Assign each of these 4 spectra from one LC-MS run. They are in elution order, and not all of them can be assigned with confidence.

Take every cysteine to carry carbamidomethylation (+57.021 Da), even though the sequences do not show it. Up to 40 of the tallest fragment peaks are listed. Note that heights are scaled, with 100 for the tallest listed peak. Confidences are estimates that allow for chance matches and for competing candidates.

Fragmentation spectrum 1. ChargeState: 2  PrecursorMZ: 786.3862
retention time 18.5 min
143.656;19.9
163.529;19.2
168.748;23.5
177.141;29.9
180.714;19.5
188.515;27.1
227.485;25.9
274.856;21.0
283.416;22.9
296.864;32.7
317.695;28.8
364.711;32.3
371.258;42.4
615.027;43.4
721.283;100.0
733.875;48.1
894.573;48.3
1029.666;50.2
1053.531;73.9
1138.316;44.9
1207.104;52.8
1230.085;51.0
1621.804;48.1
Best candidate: unassigned

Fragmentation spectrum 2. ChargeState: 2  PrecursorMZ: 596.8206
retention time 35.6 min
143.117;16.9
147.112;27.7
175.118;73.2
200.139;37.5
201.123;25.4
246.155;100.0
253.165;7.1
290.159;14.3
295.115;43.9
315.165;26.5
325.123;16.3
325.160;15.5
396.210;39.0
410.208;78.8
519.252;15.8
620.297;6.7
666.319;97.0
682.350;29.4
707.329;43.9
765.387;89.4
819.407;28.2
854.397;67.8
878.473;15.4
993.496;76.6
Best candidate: AKDIVFGTDAR
ID confidence: 0.99
Assigned peaks:
143.117;16.9 = ?
147.112;27.7 = ?
175.118;73.2 = y1
200.139;37.5 = b2
201.123;25.4 = ?
246.155;100.0 = y2
253.165;7.1 = ?
290.159;14.3 = ?
295.115;43.9 = ?
315.165;26.5 = b3
325.123;16.3 = ?
325.160;15.5 = ?
396.210;39.0 = ?
410.208;78.8 = ?
519.252;15.8 = y5
620.297;6.7 = ?
666.319;97.0 = y6
682.350;29.4 = ?
707.329;43.9 = ?
765.387;89.4 = y7
819.407;28.2 = ?
854.397;67.8 = ?
878.473;15.4 = y8
993.496;76.6 = y9

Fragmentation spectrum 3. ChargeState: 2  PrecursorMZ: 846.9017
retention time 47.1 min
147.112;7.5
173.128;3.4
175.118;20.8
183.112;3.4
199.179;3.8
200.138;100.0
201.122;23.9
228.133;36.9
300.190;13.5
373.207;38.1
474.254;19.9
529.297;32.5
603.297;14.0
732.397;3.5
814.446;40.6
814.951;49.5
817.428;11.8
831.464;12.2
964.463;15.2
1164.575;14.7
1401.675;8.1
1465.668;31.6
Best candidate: unassigned

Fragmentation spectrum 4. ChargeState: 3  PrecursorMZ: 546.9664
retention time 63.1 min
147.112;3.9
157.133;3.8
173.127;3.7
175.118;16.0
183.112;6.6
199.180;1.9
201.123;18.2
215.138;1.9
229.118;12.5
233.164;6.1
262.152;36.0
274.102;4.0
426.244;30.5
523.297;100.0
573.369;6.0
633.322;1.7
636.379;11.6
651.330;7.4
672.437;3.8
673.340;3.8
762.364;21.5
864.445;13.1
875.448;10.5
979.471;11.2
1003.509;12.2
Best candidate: KLDFEEIQIPPGPR
ID confidence: 0.98
Assigned peaks:
147.112;3.9 = ?
157.133;3.8 = ?
173.127;3.7 = ?
175.118;16.0 = y1
183.112;6.6 = ?
199.180;1.9 = ?
201.123;18.2 = internal-LD-CO
215.138;1.9 = ?
229.118;12.5 = internal-LD
233.164;6.1 = ?
262.152;36.0 = y5(2+)
274.102;4.0 = ?
426.244;30.5 = y4
523.297;100.0 = y5
573.369;6.0 = ?
633.322;1.7 = b5
636.379;11.6 = y6
651.330;7.4 = ?
672.437;3.8 = ?
673.340;3.8 = ?
762.364;21.5 = b6
864.445;13.1 = ?
875.448;10.5 = b7
979.471;11.2 = ?
1003.509;12.2 = b8

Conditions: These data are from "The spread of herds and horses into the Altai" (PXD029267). Dental calculus demineralised in 0.5 M EDTA, reduced, alkylated, trypsin digested via FASP (Z samples) or SP3 (DA samples), C18 StageTip clean-up; nanoLC C18 HSS T3, data-dependent HCD top-12 on Q Exactive or Q Exactive HF. Experimental condition: organism: Homo sapiens; material: dental calculus (ancient). Proteolysis: trypsin. Tandem mass spectra were obtained on Q Exactive HF.